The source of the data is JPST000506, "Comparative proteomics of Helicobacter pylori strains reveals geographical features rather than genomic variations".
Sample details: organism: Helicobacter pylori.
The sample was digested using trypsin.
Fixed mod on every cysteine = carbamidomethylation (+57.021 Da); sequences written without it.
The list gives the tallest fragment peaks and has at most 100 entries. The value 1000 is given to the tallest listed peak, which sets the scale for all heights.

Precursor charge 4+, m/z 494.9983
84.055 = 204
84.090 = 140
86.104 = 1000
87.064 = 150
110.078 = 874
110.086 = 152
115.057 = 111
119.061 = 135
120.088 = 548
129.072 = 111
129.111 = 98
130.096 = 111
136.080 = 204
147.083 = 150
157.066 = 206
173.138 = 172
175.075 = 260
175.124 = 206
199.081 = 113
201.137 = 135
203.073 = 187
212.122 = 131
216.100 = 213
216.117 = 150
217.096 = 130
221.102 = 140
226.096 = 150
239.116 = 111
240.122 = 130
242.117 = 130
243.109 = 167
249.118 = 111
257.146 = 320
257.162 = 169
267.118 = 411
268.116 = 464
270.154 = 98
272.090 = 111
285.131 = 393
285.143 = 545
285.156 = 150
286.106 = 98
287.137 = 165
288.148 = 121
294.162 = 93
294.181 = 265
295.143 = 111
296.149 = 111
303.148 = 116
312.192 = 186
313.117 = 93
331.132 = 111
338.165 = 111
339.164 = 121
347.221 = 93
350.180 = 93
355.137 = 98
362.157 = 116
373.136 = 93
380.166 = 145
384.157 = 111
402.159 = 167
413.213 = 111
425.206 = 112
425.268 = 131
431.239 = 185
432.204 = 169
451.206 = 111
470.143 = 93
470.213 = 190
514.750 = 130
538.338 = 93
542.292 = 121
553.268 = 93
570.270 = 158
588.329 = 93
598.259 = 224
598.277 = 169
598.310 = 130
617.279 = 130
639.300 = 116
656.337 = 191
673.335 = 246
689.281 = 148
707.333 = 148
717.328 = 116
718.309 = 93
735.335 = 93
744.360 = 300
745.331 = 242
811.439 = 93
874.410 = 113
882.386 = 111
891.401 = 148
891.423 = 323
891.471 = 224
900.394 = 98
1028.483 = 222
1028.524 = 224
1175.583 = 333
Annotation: 294.181 is y2+, 431.239 is y3+, 216.117 is y3++, 673.335 is y5+, 744.360 is y6+, 891.471 is y7+, 1028.524 is y8+, 514.750 is y8++, 1175.583 is y9+, 288.148 is b3+, 689.281 is b7+, 617.279 is b11++, 542.292 is y4-NH3+, 656.337 is y5-NH3+, 874.410 is y7-NH3+, 270.154 is b3-H2O+
Top hit: ISSDTNALFHFANQHFK, 99%
Mods: none; Calculated mass: 1975.9541 Da; Taxon: Helicobacter pylori; Measured neutral mass: 1975.964 Da